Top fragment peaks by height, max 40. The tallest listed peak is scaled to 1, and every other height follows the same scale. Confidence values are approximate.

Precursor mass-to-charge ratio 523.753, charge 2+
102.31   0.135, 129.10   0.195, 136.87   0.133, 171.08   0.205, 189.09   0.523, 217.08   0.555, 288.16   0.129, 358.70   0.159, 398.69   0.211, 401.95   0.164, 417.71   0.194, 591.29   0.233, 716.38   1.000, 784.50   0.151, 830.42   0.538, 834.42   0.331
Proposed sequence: SENPLETEK
Assignment confidence: very likely
Other contenders: none
PTMs: none
Molecular formula: C43H71N11O19
Calculated monoisotopic mass: 1045.4928 Da
Share of listed intensity explained: 61%
Cleavages seen: 2 of 8
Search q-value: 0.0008
Protein: 33 kDa chaperonin (hslO, A0A4P9C9L7)
Location: 98-106
Protein's organism: Eubacterium maltosivorans
Peak labels:
102.31   0.135 = unknown, 129.10   0.195 = y1-H2O, 136.87   0.133 = unknown, 171.08   0.205 = unknown, 189.09   0.523 = a2, 217.08   0.555 = b2, 288.16   0.129 = unknown, 358.70   0.159 = y6++, 398.69   0.211 = unknown, 401.95   0.164 = unknown, 417.71   0.194 = unknown, 591.29   0.233 = unknown, 716.38   1.000 = y6, 784.50   0.151 = unknown, 830.42   0.538 = y7, 834.42   0.331 = unknown

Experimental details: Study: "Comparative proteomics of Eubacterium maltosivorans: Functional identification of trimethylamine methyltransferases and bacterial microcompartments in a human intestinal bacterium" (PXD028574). Sample source (organism): Eubacterium maltosivorans. Experimental condition: material: cells; medium: basal medium with 2.5 g/L peptone and 2.5 g/L yeast extract; time: late exponential phase. Digestion enzyme: trypsin. MS/MS on Orbitrap Exploris 480, fragmentation by HCD.